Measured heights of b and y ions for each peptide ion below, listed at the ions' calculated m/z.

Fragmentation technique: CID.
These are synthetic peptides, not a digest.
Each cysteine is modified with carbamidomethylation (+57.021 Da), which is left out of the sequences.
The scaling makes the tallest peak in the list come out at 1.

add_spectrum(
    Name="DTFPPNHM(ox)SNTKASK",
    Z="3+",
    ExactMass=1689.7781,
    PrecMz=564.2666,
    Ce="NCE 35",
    productMz=[217.082, 217.142, 234.145, 305.182, 364.150, 368.203, 433.277, 441.721, 461.203, 478.700, 534.325, 558.256, 567.272, 579.238, 615.798, 648.367, 664.325, 672.299, 729.328, 735.400, 737.859, 772.844, 788.383, 882.435, 1019.494, 1230.590, 1258.516],
    RelativeIntensity=[0.03, 0.03, 0.01, 0.01, 0.02, 0.01, 0.01, 0.02, 0.01, 0.01, 0.01, 0.11, 0.01, 0.01, 0.08, 0.01, 1.00, 0.01, 0.02, 0.01, 0.34, 0.01, 0.01, 0.01, 0.01, 0.01, 0.01],
    annotation=["b2", "y4^2", "y2", "y3", "b3", "y7^2", "y4", "y8^2", "b4", "b8^2", "y5", "b5", "y10^2", "b10^2", "y11^2", "y6", "y12^2", "b6", "b13^2", "y7", "y13^2", "b14^2", "y14^2", "y8", "y9", "y11", "b11"]
)

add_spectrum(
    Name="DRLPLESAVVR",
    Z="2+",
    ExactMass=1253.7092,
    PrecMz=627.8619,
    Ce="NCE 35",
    productMz=[175.119, 272.135, 274.187, 298.182, 373.256, 385.219, 387.229, 406.219, 435.756, 441.738, 444.293, 482.272, 491.272, 492.298, 531.325, 540.806, 570.348, 595.356, 660.367, 724.399, 773.452, 811.431, 870.504, 882.468, 981.536, 983.588, 1080.605, 1139.690],
    RelativeIntensity=[0.01, 0.03, 0.01, 0.01, 0.01, 0.02, 0.01, 0.01, 0.02, 0.01, 0.01, 0.01, 0.01, 0.01, 0.10, 0.01, 1.00, 0.01, 0.02, 0.07, 0.01, 0.01, 0.16, 0.03, 0.04, 0.10, 0.07, 0.01],
    annotation=["y1", "b2", "y2", "b5^2", "y3", "b3", "y7^2", "b7^2", "y8^2", "b8^2", "y4", "b4", "b9^2", "y9^2", "y5", "b10^2", "y10^2", "b5", "y6", "b6", "y7", "b7", "y8", "b8", "b9", "y9", "b10", "y10"]
)

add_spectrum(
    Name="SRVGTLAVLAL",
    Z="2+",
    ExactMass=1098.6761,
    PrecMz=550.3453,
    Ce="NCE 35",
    productMz=[203.139, 244.140, 307.685, 316.223, 343.203, 343.209, 392.737, 400.230, 415.292, 449.279, 484.798, 501.278, 506.829, 599.413, 614.362, 685.399, 700.460, 757.482, 784.468, 856.550, 897.552, 968.589],
    RelativeIntensity=[0.09, 0.01, 0.01, 0.10, 0.01, 0.01, 0.06, 0.03, 0.04, 0.45, 1.00, 0.01, 0.01, 0.01, 0.03, 0.08, 0.01, 0.01, 0.32, 0.03, 0.31, 0.08],
    annotation=["y2", "b2", "b6^2", "y3", "b7^2", "b3", "b8^2", "b4", "y4", "b9^2", "b10^2", "b5", "y10^2", "y6", "b6", "b7", "y7", "y8", "b8", "y9", "b9", "b10"]
)

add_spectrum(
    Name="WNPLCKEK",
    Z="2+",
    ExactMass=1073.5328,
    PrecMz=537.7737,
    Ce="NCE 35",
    productMz=[276.155, 301.130, 339.186, 387.713, 398.182, 400.200, 404.250, 444.734, 464.721, 511.266, 564.281, 671.297, 677.365, 774.418, 799.392, 888.461, 928.435],
    RelativeIntensity=[0.02, 0.21, 0.01, 0.07, 0.01, 0.01, 0.02, 0.06, 0.01, 0.04, 0.04, 0.01, 0.02, 1.00, 0.01, 0.03, 0.05],
    annotation=["y2", "b2", "y5^2", "y6^2", "b3", "b6^2", "y3", "y7^2", "b7^2", "b4", "y4", "b5", "y5", "y6", "b6", "y7", "b7"]
)

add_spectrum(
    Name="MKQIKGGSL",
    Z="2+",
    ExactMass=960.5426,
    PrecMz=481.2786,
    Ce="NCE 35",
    productMz=[219.134, 231.140, 251.146, 260.143, 276.155, 315.194, 333.177, 343.705, 351.711, 372.215, 388.201, 415.731, 415.758, 461.272, 501.285, 574.356, 629.380, 686.402, 702.414, 743.423, 830.455, 830.509],
    RelativeIntensity=[0.03, 0.01, 0.01, 0.44, 0.01, 0.10, 0.02, 0.01, 0.01, 0.01, 0.33, 0.35, 0.35, 0.28, 0.15, 0.60, 0.11, 0.23, 1.00, 0.02, 0.13, 0.13],
    annotation=["y2", "y5^2", "b4^2", "b2", "y3", "b5^2", "y4", "b6^2", "y7^2", "b7^2", "b3", "b8^2", "y8^2", "y5", "b4", "y6", "b5", "b6", "y7", "b7", "b8", "y8"]
)

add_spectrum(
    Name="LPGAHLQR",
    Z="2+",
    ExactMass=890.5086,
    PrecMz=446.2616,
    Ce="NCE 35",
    productMz=[175.119, 211.144, 268.166, 277.164, 295.176, 303.178, 312.682, 339.203, 341.193, 359.206, 389.720, 416.262, 476.262, 553.320, 589.346, 624.358, 681.379, 717.404, 778.432],
    RelativeIntensity=[0.01, 0.02, 0.01, 0.03, 0.01, 0.02, 0.01, 0.02, 0.16, 0.01, 1.00, 0.05, 0.02, 0.08, 0.01, 0.02, 0.15, 0.02, 0.03],
    annotation=["y1", "b2", "b3", "y4^2", "b6^2", "y2", "y5^2", "b4", "y6^2", "b7^2", "y7^2", "y3", "b5", "y4", "b6", "y5", "y6", "b7", "y7"]
)

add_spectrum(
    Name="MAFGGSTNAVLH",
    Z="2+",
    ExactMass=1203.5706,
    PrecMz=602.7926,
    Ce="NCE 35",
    productMz=[203.085, 269.161, 327.682, 350.153, 368.229, 371.198, 399.709, 407.175, 428.220, 439.266, 464.196, 501.754, 537.272, 551.228, 553.309, 652.276, 654.357, 741.389, 766.319, 798.410, 837.356, 855.432, 936.424, 1002.500, 1049.508, 1073.537],
    RelativeIntensity=[0.05, 0.03, 0.01, 0.12, 0.05, 0.01, 0.01, 0.05, 0.01, 0.06, 0.04, 1.00, 0.07, 0.04, 0.08, 0.01, 0.12, 0.11, 0.27, 0.23, 0.04, 0.42, 0.02, 0.22, 0.03, 0.03],
    annotation=["b2", "y2", "y6^2", "b3", "y3", "y7^2", "y8^2", "b4", "y9^2", "y4", "b5", "y10^2", "y11^2", "b6", "y5", "b7", "y6", "y7", "b8", "y8", "b9", "y9", "b10", "y10", "b11", "y11"]
)

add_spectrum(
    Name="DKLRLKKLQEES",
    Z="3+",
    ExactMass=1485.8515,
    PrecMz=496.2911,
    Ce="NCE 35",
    productMz=[179.110, 235.092, 244.129, 257.161, 364.135, 367.190, 377.750, 498.340, 513.314, 562.369, 565.830, 605.278, 622.372, 626.890, 686.420, 691.412, 733.373, 754.493, 861.468, 882.588, 974.552, 995.672, 1123.731, 1130.653, 1252.774],
    RelativeIntensity=[0.01, 0.04, 0.05, 0.02, 0.04, 0.03, 0.05, 0.04, 0.08, 0.24, 0.08, 0.07, 0.77, 0.49, 0.04, 1.00, 0.08, 0.09, 0.01, 0.01, 0.01, 0.01, 0.01, 0.01, 0.01],
    annotation=["b3^2", "y2", "b2", "b4^2", "y3", "y6^2", "b6^2", "b8^2", "b4", "b9^2", "y9^2", "y5", "y10^2", "b10^2", "y11^2", "b11^2", "y6", "b6", "y7", "b7", "y8", "b8", "b9", "y9", "b10"]
)

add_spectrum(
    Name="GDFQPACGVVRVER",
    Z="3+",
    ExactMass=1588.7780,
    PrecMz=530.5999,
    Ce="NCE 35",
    productMz=[152.584, 173.056, 175.119, 202.119, 280.169, 304.162, 320.124, 329.703, 379.238, 403.230, 407.748, 448.183, 487.764, 523.282, 545.235, 559.331, 571.809, 594.285, 616.273, 635.838, 643.819, 658.399, 708.340, 709.372, 757.468, 766.886, 776.303, 814.489, 833.325, 932.393, 974.520, 1031.462],
    RelativeIntensity=[0.01, 0.01, 0.01, 0.01, 0.01, 0.01, 0.09, 0.01, 0.01, 0.01, 0.02, 0.16, 0.02, 0.02, 0.01, 0.01, 1.00, 0.01, 0.01, 0.21, 0.01, 0.01, 0.01, 0.07, 0.01, 0.01, 0.01, 0.01, 0.01, 0.01, 0.01, 0.01],
    annotation=["y2^2", "b2", "y1", "y3^2", "y4^2", "y2", "b3", "y5^2", "y6^2", "y3", "y7^2", "b4", "y8^2", "y9^2", "b5", "y4", "y10^2", "b11^2", "b6", "y11^2", "b12^2", "y5", "b13^2", "y12^2", "y6", "y13^2", "b7", "y7", "b8", "b9", "y8", "b10"]
)